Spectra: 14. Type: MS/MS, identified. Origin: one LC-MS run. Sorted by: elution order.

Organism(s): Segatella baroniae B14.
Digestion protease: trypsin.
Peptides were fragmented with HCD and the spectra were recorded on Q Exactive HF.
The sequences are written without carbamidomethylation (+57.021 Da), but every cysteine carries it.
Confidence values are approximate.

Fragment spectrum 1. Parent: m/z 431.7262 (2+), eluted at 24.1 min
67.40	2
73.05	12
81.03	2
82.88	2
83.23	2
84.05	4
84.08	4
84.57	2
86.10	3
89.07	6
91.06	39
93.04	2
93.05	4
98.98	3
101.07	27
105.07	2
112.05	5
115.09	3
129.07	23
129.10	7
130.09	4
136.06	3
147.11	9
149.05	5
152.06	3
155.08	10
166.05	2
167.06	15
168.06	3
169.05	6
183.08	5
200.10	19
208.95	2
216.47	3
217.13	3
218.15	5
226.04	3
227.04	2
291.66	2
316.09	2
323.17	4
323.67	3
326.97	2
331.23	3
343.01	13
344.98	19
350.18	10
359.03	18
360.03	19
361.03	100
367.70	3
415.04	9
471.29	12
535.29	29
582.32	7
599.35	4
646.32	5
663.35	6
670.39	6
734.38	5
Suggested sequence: GAAQGM(ox)LAK
Confidence: 99%
Monoisotopic mass: 861.4378 Da
Intensity explained: 34%
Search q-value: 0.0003
Identified fragments:
- 147.11: y1
- 218.15: y2
- 331.23: y3
- 535.29: y5
- 663.35: y6
- 734.38: y7
- 367.70: y7^2+
- 129.07: b2
- 200.10: b3
- 129.10: y1-H2O
- 130.09: y1-NH3
- 471.29: y5-CH4SO
- 599.35: y6-CH4SO
- 646.32: y6-NH3
- 323.67: y6-NH3^2+
- 670.39: y7-CH4SO
- 101.07: a2
- 84.05: imm. Q-NH3
- 84.08: imm. K-NH3
- 86.10: imm. L/I

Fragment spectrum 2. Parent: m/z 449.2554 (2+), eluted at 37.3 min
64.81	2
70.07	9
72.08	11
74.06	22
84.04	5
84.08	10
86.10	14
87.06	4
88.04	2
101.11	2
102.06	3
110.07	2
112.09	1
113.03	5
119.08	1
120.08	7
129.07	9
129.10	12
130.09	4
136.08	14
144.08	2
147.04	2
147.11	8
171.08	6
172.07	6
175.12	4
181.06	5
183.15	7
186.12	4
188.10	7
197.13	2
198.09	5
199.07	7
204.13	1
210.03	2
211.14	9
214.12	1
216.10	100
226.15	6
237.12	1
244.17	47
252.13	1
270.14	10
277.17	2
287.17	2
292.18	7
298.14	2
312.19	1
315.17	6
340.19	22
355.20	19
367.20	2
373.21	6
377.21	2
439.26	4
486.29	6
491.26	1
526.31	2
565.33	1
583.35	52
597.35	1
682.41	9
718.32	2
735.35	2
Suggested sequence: TNVPIEPK
Confidence: 99%
Monoisotopic mass: 896.4967 Da
Intensity explained: 82%
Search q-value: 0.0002
Identified fragments:
- 147.11: y1
- 244.17: y2
- 373.21: y3
- 486.29: y4
- 583.35: y5
- 292.18: y5^2+
- 682.41: y6
- 216.10: b2
- 315.17: b3
- 129.10: y1-H2O
- 130.09: y1-NH3
- 226.15: y2-H2O
- 355.20: y3-H2O
- 565.33: y5-H2O
- 198.09: b2-H2O
- 199.07: b2-NH3
- 298.14: b3-NH3
- 74.06: a1
- 188.10: a2
- 287.17: a3
- 183.15: int(PI-CO)
- 186.12: int(NV-CO)
- 197.13: int(VP)
- 211.14: int(PI)
- 214.12: int(NV)
- 340.19: int(PIE)
- 439.26: int(VPIE)
- 70.07: imm. P
- 72.08: imm. V
- 84.04: imm. E-H2O
- 84.08: imm. K-NH3
- 86.10: imm. L/I
- 87.06: imm. N
- 101.11: imm. K
- 102.06: imm. E

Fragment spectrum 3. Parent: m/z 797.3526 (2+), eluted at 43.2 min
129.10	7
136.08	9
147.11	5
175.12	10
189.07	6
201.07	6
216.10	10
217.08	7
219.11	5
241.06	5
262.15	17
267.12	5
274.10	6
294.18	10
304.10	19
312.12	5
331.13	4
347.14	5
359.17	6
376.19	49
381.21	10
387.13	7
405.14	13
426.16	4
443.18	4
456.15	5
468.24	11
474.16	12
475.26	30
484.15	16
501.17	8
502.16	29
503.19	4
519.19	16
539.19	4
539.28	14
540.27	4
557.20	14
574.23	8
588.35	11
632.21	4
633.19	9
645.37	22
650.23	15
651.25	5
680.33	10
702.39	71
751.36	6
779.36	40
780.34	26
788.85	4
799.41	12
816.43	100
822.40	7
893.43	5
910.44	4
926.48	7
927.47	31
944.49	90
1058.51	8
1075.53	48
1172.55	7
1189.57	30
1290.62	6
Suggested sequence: MGDTNMQNGGLVNSR
Confidence: 90%
Monoisotopic mass: 1592.7035 Da
Intensity explained: 72%
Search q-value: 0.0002
Identified fragments:
- 175.12: y1
- 262.15: y2
- 376.19: y3
- 475.26: y4
- 588.35: y5
- 645.37: y6
- 702.39: y7
- 816.43: y8
- 944.49: y9
- 1075.53: y10
- 1189.57: y11
- 1290.62: y12
- 189.07: b2
- 304.10: b3
- 405.14: b4
- 519.19: b5
- 650.23: b6
- 799.41: y8-NH3
- 926.48: y9-H2O
- 927.47: y9-NH3
- 1058.51: y10-NH3
- 1172.55: y11-NH3
- 387.13: b4-H2O
- 501.17: b5-H2O
- 502.16: b5-NH3
- 632.21: b6-H2O
- 633.19: b6-NH3
- 788.85: p-NH3^2+
- 216.10: int(TN)
- 217.08: int(DT)
- 274.10: int(GDT)
- 331.13: int(DTN)
- 347.14: int(TNM)

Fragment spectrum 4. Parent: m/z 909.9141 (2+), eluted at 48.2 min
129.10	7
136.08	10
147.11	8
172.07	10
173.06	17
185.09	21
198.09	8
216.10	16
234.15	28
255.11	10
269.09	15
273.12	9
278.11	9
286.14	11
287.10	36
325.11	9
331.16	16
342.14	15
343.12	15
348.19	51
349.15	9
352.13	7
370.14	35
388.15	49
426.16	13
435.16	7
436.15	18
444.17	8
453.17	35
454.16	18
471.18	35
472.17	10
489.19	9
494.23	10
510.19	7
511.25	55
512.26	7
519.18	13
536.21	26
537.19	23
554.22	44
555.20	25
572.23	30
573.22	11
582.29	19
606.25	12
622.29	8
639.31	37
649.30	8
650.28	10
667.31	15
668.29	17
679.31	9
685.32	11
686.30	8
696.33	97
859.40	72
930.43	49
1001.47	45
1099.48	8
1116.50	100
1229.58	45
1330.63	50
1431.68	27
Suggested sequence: DGNTTTIDAAYGGAYNSK
Confidence: 99%
Monoisotopic mass: 1817.8068 Da
Intensity explained: 74%
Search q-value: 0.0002
Identified fragments:
- 147.11: y1
- 234.15: y2
- 348.19: y3
- 511.25: y4
- 582.29: y5
- 639.31: y6
- 696.33: y7
- 859.40: y8
- 930.43: y9
- 1001.47: y10
- 1116.50: y11
- 1229.58: y12
- 1330.63: y13
- 1431.68: y14
- 173.06: b2
- 287.10: b3
- 388.15: b4
- 489.19: b5
- 129.10: y1-H2O
- 331.16: y3-NH3
- 494.23: y4-NH3
- 622.29: y6-NH3
- 679.31: y7-NH3
- 1099.48: y11-NH3
- 269.09: b3-H2O
- 370.14: b4-H2O
- 471.18: b5-H2O
- 472.17: b5-NH3
- 572.23: b6-H2O
- 573.22: b6-NH3
- 685.32: b7-H2O
- 686.30: b7-NH3
- 172.07: int(GN)
- 198.09: int(NT-H2O)
- 216.10: int(NT)
- 255.11: int(GNT-H2O)
- 273.12: int(GNT)
- 278.11: int(YN)
- 349.15: int(AYN)
- 136.08: imm. Y

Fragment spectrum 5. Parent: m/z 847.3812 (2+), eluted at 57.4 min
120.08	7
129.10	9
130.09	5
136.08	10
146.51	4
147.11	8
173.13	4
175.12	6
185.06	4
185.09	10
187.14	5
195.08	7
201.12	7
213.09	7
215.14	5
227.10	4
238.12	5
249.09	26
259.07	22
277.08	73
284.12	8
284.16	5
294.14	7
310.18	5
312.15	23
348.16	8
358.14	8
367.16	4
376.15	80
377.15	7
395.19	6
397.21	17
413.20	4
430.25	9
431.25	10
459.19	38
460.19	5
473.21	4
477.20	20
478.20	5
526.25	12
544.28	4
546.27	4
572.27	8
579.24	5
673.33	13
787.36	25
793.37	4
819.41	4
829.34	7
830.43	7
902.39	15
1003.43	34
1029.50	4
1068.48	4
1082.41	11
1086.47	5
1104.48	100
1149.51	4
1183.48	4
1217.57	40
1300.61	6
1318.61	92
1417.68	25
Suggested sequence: M(ox)EVTITTDNFESYK
Confidence: 99%
Monoisotopic mass: 1692.7553 Da
Intensity explained: 81%
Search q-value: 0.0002
Identified fragments:
- 147.11: y1
- 310.18: y2
- 397.21: y3
- 526.25: y4
- 787.36: y6
- 902.39: y7
- 1003.43: y8
- 1104.48: y9
- 1217.57: y10
- 1318.61: y11
- 1417.68: y12
- 277.08: b2
- 376.15: b3
- 477.20: b4
- 129.10: y1-H2O
- 130.09: y1-NH3
- 1086.47: y9-H2O
- 1300.61: y11-H2O
- 213.09: b2-CH4SO
- 259.07: b2-H2O
- 312.15: b3-CH4SO
- 358.14: b3-H2O
- 413.20: b4-CH4SO
- 459.19: b4-H2O
- 572.27: b5-H2O
- 249.09: a2
- 348.16: a3
- 173.13: int(VT-CO)
- 187.14: int(TI-CO)
- 201.12: int(VT)
- 215.14: int(TI)
- 478.20: int(TDNF)
- 120.08: imm. F
- 136.08: imm. Y

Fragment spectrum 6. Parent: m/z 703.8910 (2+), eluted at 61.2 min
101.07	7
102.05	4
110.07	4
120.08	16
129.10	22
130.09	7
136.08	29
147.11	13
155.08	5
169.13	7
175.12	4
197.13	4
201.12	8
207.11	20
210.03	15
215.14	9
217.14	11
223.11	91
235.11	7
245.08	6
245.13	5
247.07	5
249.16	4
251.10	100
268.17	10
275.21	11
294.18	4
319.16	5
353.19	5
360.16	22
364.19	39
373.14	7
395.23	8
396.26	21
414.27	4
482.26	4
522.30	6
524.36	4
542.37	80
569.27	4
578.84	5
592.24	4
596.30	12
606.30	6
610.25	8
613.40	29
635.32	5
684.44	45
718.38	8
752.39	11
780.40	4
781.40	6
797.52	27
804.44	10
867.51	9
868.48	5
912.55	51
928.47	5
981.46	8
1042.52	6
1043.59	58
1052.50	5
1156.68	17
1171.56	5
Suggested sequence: SYIMDIAAPGLKK
Confidence: 99%
Monoisotopic mass: 1405.7639 Da
Intensity explained: 73%
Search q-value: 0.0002
Identified fragments:
- 147.11: y1
- 275.21: y2
- 542.37: y5
- 613.40: y6
- 684.44: y7
- 797.52: y8
- 912.55: y9
- 1043.59: y10
- 522.30: y10^2+
- 1156.68: y11
- 578.84: y11^2+
- 251.10: b2
- 364.19: b3
- 610.25: b5
- 129.10: y1-H2O
- 130.09: y1-NH3
- 223.11: a2
- 155.08: int(PG)
- 217.14: int(IM-CO)
- 245.13: int(IM)
- 247.07: int(MD)
- 268.17: int(PGL)
- 360.16: int(IMD)
- 396.26: int(PGLK)
- 136.08: imm. Y

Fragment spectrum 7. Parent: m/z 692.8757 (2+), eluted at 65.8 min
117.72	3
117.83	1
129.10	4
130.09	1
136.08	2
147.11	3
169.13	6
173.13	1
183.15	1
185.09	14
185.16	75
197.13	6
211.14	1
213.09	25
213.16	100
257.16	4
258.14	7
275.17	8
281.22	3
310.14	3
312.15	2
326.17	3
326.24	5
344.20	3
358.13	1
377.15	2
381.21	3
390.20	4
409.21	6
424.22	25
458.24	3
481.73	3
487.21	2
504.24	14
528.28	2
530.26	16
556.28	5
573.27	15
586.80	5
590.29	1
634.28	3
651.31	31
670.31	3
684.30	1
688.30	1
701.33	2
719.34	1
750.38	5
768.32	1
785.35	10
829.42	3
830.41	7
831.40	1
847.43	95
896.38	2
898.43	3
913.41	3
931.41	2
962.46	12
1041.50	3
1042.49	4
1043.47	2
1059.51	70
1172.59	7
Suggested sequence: VIIPDPVFNDQK
Confidence: 99%
Monoisotopic mass: 1383.7398 Da
Intensity explained: 93%
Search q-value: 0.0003
Identified fragments:
- 147.11: y1
- 275.17: y2
- 390.20: y3
- 504.24: y4
- 651.31: y5
- 750.38: y6
- 847.43: y7
- 424.22: y7^2+
- 962.46: y8
- 481.73: y8^2+
- 1059.51: y9
- 530.26: y9^2+
- 1172.59: y10
- 586.80: y10^2+
- 213.16: b2
- 326.24: b3
- 129.10: y1-H2O
- 130.09: y1-NH3
- 257.16: y2-H2O
- 258.14: y2-NH3
- 487.21: y4-NH3
- 634.28: y5-NH3
- 829.42: y7-H2O
- 830.41: y7-NH3
- 1041.50: y9-H2O
- 1042.49: y9-NH3
- 185.16: a2
- 169.13: int(PV-CO)
- 183.15: int(IP-CO)
- 185.09: int(PD-CO)
- 197.13: int(PV)
- 211.14: int(IP)
- 213.09: int(PD)
- 310.14: int(PDP)
- 312.15: int(DPV)
- 326.17: int(IPD)
- 344.20: int(PVF)
- 358.13: int(NDQ)
- 377.15: int(FND)
- 409.21: int(PDPV)
- 458.24: int(PVFN)
- 556.28: int(PDPVF)
- 573.27: int(PVFND)
- 670.31: int(PDPVFN)
- 701.33: int(PVFNDQ)

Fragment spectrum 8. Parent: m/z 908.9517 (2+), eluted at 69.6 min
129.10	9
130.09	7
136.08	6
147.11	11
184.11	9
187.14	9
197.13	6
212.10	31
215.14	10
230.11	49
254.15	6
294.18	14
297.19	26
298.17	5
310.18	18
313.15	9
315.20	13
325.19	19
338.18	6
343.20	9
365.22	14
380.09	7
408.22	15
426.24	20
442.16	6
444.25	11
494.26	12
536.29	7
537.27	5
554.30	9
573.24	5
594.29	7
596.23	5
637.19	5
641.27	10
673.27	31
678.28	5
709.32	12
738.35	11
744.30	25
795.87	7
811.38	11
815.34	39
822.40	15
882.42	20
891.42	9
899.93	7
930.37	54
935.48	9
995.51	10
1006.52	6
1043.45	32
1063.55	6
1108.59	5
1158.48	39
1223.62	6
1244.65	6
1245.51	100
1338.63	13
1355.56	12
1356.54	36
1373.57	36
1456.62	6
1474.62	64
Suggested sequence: LLDHDDLIAGLSEDYK
Confidence: 99%
Monoisotopic mass: 1815.8891 Da
Intensity explained: 19%
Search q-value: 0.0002
Identified fragments:
- 147.11: y1
- 310.18: y2
- 641.27: y5
- 811.38: y7
- 882.42: y8
- 995.51: y9
- 1108.59: y10
- 1223.62: y11
- 1338.63: y12
- 738.35: y13^2+
- 795.87: y14^2+
- 594.29: b5
- 709.32: b6
- 822.40: b7
- 935.48: b8
- 1006.52: b9
- 1063.55: b10
- 129.10: y1-H2O
- 130.09: y1-NH3
- 136.08: imm. Y

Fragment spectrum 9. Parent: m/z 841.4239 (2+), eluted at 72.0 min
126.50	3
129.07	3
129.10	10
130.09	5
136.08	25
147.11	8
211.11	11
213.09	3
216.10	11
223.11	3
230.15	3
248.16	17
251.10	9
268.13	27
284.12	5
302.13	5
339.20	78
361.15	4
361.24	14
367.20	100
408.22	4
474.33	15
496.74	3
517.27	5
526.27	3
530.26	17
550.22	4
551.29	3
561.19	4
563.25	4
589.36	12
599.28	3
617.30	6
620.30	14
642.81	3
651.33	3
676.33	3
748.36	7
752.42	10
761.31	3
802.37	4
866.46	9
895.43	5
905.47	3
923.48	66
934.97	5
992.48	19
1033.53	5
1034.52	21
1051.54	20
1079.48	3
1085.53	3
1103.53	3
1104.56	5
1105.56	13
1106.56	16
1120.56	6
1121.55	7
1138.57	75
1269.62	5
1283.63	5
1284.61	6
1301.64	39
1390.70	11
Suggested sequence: ATELYPEDVLFQEK
Confidence: 90%
Monoisotopic mass: 1680.8247 Da
Intensity explained: 8%
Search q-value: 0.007
Identified fragments:
- 147.11: y1
- 551.29: y4
- 1104.56: y9
- 302.13: b3
- 129.10: y1-H2O
- 130.09: y1-NH3
- 284.12: b3-H2O
- 136.08: imm. Y

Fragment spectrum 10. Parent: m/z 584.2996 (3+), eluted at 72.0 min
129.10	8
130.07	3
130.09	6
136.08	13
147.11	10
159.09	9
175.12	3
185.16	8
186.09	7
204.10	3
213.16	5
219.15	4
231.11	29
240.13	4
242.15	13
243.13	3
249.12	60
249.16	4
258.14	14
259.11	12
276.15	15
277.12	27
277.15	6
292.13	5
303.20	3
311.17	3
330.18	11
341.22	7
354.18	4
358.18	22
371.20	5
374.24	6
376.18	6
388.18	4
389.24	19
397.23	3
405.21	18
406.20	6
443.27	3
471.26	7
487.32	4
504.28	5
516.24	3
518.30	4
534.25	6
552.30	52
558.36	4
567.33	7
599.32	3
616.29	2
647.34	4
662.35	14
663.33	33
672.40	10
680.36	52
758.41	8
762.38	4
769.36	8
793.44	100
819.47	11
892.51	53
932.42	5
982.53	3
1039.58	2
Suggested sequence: KAGNPDWYFNALAGVK
Confidence: 90%
Monoisotopic mass: 1749.8839 Da
Intensity explained: 14%
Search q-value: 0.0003
Identified fragments:
- 147.11: y1
- 303.20: y3
- 374.24: y4
- 487.32: y5
- 558.36: y6
- 672.40: y7
- 819.47: y8
- 982.53: y9
- 371.20: b4
- 769.36: b7
- 932.42: b8
- 129.10: y1-H2O
- 130.09: y1-NH3
- 240.13: b3-NH3
- 354.18: b4-NH3
- 136.08: imm. Y
- 159.09: imm. W
Probable co-eluting peptide: EFVLQYLEK (2+, m/z 584.82): y2 276.15, b2 277.12, b3 376.18, y3 389.24, y4 552.30, y5 680.36, y6 793.44, y7 892.51, y8 1039.58

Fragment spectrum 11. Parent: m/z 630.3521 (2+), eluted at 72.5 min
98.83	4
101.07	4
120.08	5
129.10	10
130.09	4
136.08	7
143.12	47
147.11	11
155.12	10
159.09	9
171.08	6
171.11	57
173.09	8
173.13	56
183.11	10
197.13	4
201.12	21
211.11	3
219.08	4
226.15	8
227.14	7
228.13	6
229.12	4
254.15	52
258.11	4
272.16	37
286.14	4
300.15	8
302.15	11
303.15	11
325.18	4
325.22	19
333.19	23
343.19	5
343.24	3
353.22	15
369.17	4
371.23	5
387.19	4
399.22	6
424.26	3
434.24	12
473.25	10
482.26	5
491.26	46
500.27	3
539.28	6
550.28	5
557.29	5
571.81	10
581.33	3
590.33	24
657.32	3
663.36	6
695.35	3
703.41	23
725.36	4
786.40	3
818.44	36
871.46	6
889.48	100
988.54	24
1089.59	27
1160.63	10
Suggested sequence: VATVADLVGTWK
Confidence: 99%
Monoisotopic mass: 1258.6921 Da
Intensity explained: 83%
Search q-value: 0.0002
Identified fragments:
- 147.11: y1
- 333.19: y2
- 434.24: y3
- 491.26: y4
- 590.33: y5
- 703.41: y6
- 818.44: y7
- 889.48: y8
- 988.54: y9
- 1089.59: y10
- 1160.63: y11
- 171.11: b2
- 272.16: b3
- 371.23: b4
- 557.29: b6
- 129.10: y1-H2O
- 130.09: y1-NH3
- 473.25: y4-H2O
- 871.46: y8-H2O
- 571.81: y11-H2O^2+
- 254.15: b3-H2O
- 353.22: b4-H2O
- 424.26: b5-H2O
- 539.28: b6-H2O
- 143.12: a2
- 173.09: int(AT)
- 173.13: int(TV-CO)
- 183.11: int(TV-H2O)
- 201.12: int(TV)
- 229.12: int(DL)
- 286.14: int(VAD)
- 300.15: int(ADL)
- 343.19: int(ATVA)
- 387.19: int(TVAD)
- 399.22: int(VADL)
- 159.09: imm. W

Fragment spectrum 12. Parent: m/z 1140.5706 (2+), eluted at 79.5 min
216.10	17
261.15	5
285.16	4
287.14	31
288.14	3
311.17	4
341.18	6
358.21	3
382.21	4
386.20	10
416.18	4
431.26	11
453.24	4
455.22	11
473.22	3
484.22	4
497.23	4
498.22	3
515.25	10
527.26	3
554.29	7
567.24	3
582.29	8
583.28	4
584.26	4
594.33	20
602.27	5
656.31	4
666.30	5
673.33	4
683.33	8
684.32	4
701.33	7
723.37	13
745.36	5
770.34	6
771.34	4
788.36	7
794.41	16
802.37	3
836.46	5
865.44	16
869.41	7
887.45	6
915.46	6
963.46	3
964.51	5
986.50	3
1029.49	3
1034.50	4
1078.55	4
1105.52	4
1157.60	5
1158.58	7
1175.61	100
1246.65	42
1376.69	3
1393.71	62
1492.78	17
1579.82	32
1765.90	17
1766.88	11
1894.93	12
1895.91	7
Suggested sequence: TNAVEWSVFAPNVAAEYGLNK
Confidence: 99%
Monoisotopic mass: 2279.1222 Da
Intensity explained: 80%
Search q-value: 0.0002
Identified fragments:
- 261.15: y2
- 431.26: y4
- 594.33: y5
- 723.37: y6
- 794.41: y7
- 865.44: y8
- 964.51: y9
- 1078.55: y10
- 1175.61: y11
- 1246.65: y12
- 1393.71: y13
- 1492.78: y14
- 1579.82: y15
- 1765.90: y16
- 1894.93: y17
- 216.10: b2
- 287.14: b3
- 386.20: b4
- 515.25: b5
- 701.33: b6
- 788.36: b7
- 1034.50: b9
- 1105.52: b10
- 1157.60: y11-H2O
- 1158.58: y11-NH3
- 1376.69: y13-NH3
- 497.23: b5-H2O
- 498.22: b5-NH3
- 770.34: b7-H2O
- 771.34: b7-NH3
- 869.41: b8-H2O
- 358.21: a4
- 673.33: a6
- 285.16: int(NAV)
- 311.17: int(PNV)
- 382.21: int(APNV)
- 453.24: int(PNVAA)
- 582.29: int(PNVAAE)

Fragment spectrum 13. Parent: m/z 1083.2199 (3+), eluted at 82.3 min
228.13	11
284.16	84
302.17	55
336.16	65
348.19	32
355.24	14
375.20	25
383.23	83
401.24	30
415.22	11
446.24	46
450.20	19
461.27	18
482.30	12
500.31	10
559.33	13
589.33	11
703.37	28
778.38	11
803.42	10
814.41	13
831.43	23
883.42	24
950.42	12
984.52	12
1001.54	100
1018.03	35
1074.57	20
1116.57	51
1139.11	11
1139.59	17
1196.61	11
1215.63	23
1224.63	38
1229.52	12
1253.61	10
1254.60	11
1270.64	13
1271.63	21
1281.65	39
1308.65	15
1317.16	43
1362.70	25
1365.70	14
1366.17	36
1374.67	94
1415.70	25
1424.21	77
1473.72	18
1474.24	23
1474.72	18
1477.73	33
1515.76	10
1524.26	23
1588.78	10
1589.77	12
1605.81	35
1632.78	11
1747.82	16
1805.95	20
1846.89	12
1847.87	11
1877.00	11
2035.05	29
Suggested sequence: TVTVVDANGNEIGTASIKDFVDGLQNQINSK
Confidence: 99%
Monoisotopic mass: 3246.6368 Da
Intensity explained: 73%
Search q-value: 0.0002
Identified fragments:
- 348.19: y3
- 461.27: y4
- 589.33: y5
- 703.37: y6
- 831.43: y7
- 1001.54: y9
- 1116.57: y10
- 1215.63: y11
- 1362.70: y12
- 1477.73: y13
- 1605.81: y14
- 803.42: y14^2+
- 1805.95: y16
- 2035.05: y19
- 1018.03: y19^2+
- 1074.57: y20^2+
- 1224.63: y23^2+
- 1281.65: y24^2+
- 1317.16: y25^2+
- 1374.67: y26^2+
- 1424.21: y27^2+
- 1524.26: y29^2+
- 302.17: b3
- 401.24: b4
- 500.31: b5
- 1270.64: b13
- 814.41: y7-NH3
- 984.52: y9-NH3
- 1588.78: y14-NH3
- 1308.65: y25-NH3^2+
- 1366.17: y26-NH3^2+
- 1415.70: y27-NH3^2+
- 1515.76: y29-NH3^2+
- 284.16: b3-H2O
- 383.23: b4-H2O
- 482.30: b5-H2O
- 1253.61: b13-NH3
- 415.22: int(TVVD)
- 1589.77: y14-NH3 isotope
Probable co-eluting peptide: NIFAIPAEQVTSTITQNPGY (2+, m/z 1082.55): b2 228.13, y3 336.16, b3 375.20, b4 446.24, y4 450.20, b5 559.33

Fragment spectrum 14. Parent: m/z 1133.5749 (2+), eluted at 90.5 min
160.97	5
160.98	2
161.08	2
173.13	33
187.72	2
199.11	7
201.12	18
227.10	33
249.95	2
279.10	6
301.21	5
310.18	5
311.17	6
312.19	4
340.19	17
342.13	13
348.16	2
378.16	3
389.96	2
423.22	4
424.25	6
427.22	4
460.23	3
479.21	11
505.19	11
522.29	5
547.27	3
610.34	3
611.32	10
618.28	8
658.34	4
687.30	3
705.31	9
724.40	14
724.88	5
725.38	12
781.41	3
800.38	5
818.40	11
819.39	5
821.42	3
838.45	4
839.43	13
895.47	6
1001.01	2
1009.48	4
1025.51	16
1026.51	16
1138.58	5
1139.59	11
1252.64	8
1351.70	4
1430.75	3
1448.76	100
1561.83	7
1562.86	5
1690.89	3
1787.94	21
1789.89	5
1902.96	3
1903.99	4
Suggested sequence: TVYDPEIPVNIWDLGMIYK
Confidence: 99%
Monoisotopic mass: 2265.1391 Da
Intensity explained: 79%
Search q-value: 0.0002
Identified fragments:
- 310.18: y2
- 611.32: y5
- 724.40: y6
- 839.43: y7
- 1025.51: y8
- 1138.58: y9
- 1252.64: y10
- 1351.70: y11
- 1448.76: y12
- 724.88: y12^2+
- 1561.83: y13
- 781.41: y13^2+
- 1690.89: y14
- 1787.94: y15
- 1902.96: y16
- 201.12: b2
- 479.21: b4
- 705.31: b6
- 818.40: b7
- 821.42: y7-H2O
- 1430.75: y12-H2O
- 687.30: b6-H2O
- 800.38: b7-H2O
- 173.13: a2
- 199.11: int(PE-CO)
- 227.10: int(PE)
- 279.10: int(YD)
- 311.17: int(PVN)
- 340.19: int(PEI)
- 342.13: int(DPE)
- 378.16: int(VYD)
- 424.25: int(IPVN)
- 505.19: int(YDPE)
- 610.34: int(PVNIW)
- 1026.51: y8 isotope